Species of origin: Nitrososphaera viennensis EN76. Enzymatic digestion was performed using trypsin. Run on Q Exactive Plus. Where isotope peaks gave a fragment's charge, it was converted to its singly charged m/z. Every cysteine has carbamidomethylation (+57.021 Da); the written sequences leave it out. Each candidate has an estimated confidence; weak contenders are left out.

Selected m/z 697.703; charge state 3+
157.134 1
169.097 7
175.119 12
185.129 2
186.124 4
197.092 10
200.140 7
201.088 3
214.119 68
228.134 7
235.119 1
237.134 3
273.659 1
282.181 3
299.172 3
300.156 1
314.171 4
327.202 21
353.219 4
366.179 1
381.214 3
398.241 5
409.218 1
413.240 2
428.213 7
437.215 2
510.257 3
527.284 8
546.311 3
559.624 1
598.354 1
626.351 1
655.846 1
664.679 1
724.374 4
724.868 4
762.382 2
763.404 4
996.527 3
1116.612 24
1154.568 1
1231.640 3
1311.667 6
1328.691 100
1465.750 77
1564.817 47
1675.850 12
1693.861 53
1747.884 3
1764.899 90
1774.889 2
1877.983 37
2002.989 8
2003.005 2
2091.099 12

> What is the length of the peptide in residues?
Peptide length = 19 residues.

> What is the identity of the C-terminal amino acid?
Arginine, symbol R.

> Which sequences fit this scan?
- VNLAEVHPDAIASVESQRR (prob. 99%)

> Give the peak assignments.
int. LA-CO 157.134
y(1)+ 175.119
int. LA 185.129
a(2)+ 186.124
b(2)-NH3+ 197.092
int. NL-CO 200.140
int. AE 201.088
b(2)+ 214.119
int. NL 228.134
int. HP 235.119
int. VH 237.134
y(4)++ 273.659
int. NLA 299.172
int. AEV 300.156
int. LAE 314.171
b(3)+ 327.202
int. EVH 366.179
b(4)-NH3+ 381.214
b(4)+ 398.241
int. LAEV 413.240
int. NLAE 428.213
int. AEVH 437.215
b(5)-NH3+ 510.257
b(5)+ 527.284
y(4)+ 546.311
a(6)+ 598.354
b(6)+ 626.351
y(12)-H2O++ 655.846
y(18)+++ 664.679
y(13)-H2O++ 724.374
y(13)-NH3++ 724.868
b(7)+ 763.404
y(10)+ 1116.612
y(11)+ 1231.640
y(12)-NH3+ 1311.667
y(12)+ 1328.691
y(13)+ 1465.750
y(14)+ 1564.817
y(15)-H2O+ 1675.850
y(15)+ 1693.861
y(16)-NH3+ 1747.884
y(16)+ 1764.899
y(17)+ 1877.983
prec+ 2091.099